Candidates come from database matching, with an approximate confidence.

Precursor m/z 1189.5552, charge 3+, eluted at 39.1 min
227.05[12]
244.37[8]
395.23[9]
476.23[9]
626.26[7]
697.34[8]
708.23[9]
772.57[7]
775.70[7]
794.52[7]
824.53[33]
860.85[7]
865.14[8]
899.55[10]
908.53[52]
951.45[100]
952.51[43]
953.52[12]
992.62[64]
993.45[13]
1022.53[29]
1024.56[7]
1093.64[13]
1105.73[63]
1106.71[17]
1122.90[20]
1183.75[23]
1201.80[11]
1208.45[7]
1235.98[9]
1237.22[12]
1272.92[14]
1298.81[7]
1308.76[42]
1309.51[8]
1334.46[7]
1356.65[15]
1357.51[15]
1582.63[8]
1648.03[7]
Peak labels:
| m/z | ion |
|---|---|
| 244.37 | y2 +PK |
| 951.45 | y11 |
| 476.23 | y11^2+ |
| 1022.53 | y12 +A |
| 1093.64 | y13 +A |
| 1648.03 | y18 |
| 824.53 | y18^2+ |
| 908.53 | y20^2+ +PA |
| 992.62 | y22^2+ +PA |
| 1105.73 | y24^2+ +PE |
| 1298.81 | y27^2+ +EEQ |
| 1334.46 | y28^2+ +A |
| 1122.90 | y35^3+ |
| 899.55 | b9 |
| 1356.65 | b13 |
| 1582.63 | b15 +PE |
| 1201.80 | b23^2+ |
| 1237.22 | b24^2+ +A |
| 1272.92 | b25^2+ +A |
| 952.51 | y11 iso1 |
| 1357.51 | b13 iso1 |
Interpretation: AEPEKSEGAAEEQPEPAPAPEQEAAAPGPAAGGEAPK via the M+1 peak
Confidence: more likely than not
Lower-ranked matches: AEPEKSEGAAEEQ[+0.9840]PEPAPAPEQEAAAPGPAAGGEAPK (less likely)
Organism: Mus musculus

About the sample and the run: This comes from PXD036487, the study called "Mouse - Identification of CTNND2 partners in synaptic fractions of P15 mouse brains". The sample under study is from Mus musculus. The sample: strain: Swiss; material: brain synaptic membrane fraction; time: postnatal day 15. Enzyme used for proteolysis: trypsin. Fragment spectra were generated by HCD and measured on Orbitrap Fusion. Fragment masses are of low resolution, good to about 0.5 m/z.